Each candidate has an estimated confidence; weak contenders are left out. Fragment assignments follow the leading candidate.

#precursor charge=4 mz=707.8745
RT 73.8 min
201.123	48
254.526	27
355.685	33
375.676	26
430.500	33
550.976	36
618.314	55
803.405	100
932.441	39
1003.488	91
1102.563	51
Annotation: 618.314 y5 | 803.405 y7 +GQ | 932.441 y8 +E | 1003.488 y9 +A | 1102.563 y10 +V | 201.123 b2 +VT
Assignment: VTSGVKPSGLQVSTTGQVVAEGQESVQR (0.60)
Observed mass: 2827.469 Da

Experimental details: The sample analysed here came from Mus musculus. Digestion protease: trypsin. Peptides were fragmented with HCD and the spectra were recorded on Orbitrap Exploris 480.